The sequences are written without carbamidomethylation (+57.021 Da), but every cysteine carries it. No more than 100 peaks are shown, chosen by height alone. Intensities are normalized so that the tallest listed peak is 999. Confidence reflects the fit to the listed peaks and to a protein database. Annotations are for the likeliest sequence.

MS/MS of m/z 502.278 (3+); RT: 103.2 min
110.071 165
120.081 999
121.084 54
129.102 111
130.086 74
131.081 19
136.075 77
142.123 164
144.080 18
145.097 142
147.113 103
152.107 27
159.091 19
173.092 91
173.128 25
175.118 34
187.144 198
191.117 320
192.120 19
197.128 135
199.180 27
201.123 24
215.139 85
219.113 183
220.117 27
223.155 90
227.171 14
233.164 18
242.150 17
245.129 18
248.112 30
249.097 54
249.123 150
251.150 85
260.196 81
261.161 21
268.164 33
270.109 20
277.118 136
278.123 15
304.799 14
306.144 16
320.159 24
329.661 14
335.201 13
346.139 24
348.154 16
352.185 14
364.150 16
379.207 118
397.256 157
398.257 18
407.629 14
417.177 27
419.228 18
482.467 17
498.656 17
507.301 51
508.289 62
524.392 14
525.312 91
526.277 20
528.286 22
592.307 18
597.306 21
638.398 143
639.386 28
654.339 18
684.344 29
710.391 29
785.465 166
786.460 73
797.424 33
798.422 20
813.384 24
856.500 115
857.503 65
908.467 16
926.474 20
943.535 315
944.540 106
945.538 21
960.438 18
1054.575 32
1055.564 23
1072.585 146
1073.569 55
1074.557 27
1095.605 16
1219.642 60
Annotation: 147.113 is y1, 260.196 is y2, 397.256 is y3, 525.312 is y4, 638.398 is y5, 785.465 is y6, 856.500 is y7, 943.535 is y8, 1072.585 is y9, 1219.642 is y10, 215.139 is b2, 129.102 is y1-H2O, 130.086 is y1-NH3, 507.301 is y4-H2O, 508.289 is y4-NH3, 1054.575 is y9-H2O, 197.128 is b2-H2O, 268.164 is b3-H2O, 187.144 is a2, 145.097 is internal TA-CO, 173.092 is internal TA, 191.117 is internal AF-CO, 219.113 is internal AF, 223.155 is internal HI-CO, 233.164 is internal FL-CO, 242.150 is internal LQ, 249.123 is internal FE-CO, 251.150 is internal HI, 261.161 is internal FL, 277.118 is internal FE, 306.144 is internal SAF, 320.159 is internal TAF, 346.139 is internal FES-H2O, 348.154 is internal AFE, 364.150 is internal FES, 379.207 is internal LQH, 419.228 is internal SAFL, 526.277 is internal FLQH, 110.071 is imm. H, 120.081 is imm. F, 121.084 is imm. F M+1, 192.120 is internal AF-CO M+1, 220.117 is internal AF M+1, 278.123 is internal FE M+1, 398.257 is y3 M+1, 857.503 is y7 M+1, 944.540 is y8 M+1, 945.538 is y8 M+2
Call: ITAFESAFLQHIK
Confidence: very strong, 99%
Chemical formula: C71H109N17O19; Bonds covered: 11 of 12; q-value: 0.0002; Observed mass: 1503.812 Da

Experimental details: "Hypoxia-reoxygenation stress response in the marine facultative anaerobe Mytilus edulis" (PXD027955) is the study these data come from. The material is from Mytilus edulis. Recorded for this sample: material: digestive gland mitochondria; extract: phosphoprotein enrichment; treatment: normoxic control. Proteins were cut into peptides with trypsin. Source instrument: Q Exactive.